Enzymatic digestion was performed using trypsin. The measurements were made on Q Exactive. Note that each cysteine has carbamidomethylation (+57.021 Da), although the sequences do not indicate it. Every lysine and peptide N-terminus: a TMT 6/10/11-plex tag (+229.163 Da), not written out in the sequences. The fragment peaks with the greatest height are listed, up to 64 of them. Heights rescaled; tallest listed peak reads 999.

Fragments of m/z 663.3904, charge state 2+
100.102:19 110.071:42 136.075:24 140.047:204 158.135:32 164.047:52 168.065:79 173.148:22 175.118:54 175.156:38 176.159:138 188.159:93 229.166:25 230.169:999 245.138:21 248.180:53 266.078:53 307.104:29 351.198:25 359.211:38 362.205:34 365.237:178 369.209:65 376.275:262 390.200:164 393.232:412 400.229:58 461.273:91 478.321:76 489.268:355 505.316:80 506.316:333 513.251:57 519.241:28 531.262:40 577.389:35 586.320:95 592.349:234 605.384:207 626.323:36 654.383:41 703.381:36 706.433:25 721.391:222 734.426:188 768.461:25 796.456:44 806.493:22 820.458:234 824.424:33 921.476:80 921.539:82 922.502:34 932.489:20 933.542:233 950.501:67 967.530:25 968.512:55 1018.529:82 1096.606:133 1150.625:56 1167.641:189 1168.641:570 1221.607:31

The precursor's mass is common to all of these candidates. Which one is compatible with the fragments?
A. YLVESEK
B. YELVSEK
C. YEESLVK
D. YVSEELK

The answer is A. Compare the matched b and y ions: 11 for A, 7 for B, 4 for C and 4 for D.

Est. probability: 0.99
Fragment assignments:
136.075,immonium Y
230.169,tag ion
365.237,a(1)
376.275,y(1)
393.232,b(1)
478.321,a(2)
505.316,y(2)
506.316,b(2)
577.389,a(3)
592.349,y(3)
605.384,b(3)
654.383,precursor-H2O 2+
703.381,y(4)-H2O
706.433,a(4)
721.391,y(4)
734.426,b(4)
820.458,y(5)
922.502,a(6)
932.489,b(6)-H2O
933.542,y(6)
950.501,b(6)